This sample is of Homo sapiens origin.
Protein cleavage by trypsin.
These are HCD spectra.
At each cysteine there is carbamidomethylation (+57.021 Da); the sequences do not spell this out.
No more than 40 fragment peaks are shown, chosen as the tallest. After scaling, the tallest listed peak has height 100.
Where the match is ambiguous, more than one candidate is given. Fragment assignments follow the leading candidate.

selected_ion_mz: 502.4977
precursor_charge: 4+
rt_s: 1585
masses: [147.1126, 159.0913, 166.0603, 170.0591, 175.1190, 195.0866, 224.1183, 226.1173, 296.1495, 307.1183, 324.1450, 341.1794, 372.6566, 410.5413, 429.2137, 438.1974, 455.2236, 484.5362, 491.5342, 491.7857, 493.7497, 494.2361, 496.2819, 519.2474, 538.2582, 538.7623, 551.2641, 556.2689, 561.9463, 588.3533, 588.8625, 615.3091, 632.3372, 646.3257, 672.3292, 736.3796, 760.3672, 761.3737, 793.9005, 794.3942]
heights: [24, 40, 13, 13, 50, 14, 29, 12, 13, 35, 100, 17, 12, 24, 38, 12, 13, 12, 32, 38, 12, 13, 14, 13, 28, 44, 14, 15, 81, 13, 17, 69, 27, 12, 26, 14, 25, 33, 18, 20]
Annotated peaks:
mz,ion
147.11,y1 +K
632.34,y5
761.37,y6 +E
615.31,y10²⁺
410.54,y10³⁺
672.33,y11²⁺ +N
736.38,y12²⁺ +K
561.95,y14³⁺ +PD
324.15,b2 +WH
493.75,y8-NH3²⁺
296.15,a2
341.18,int(PDK)
455.22,int(PDKN)
159.09,Imm-W
Match: WHPDKNPENKEEAERK (99%)
PTMs: none | Molecular formula: C86H131N27O29 | Matched intensity: 47% | Bond coverage: 7 of 15 | Neutral mass: 2005.962 Da | Order not shown by the fragments: W1-H2, P3-D4, P7-K10, E12-R15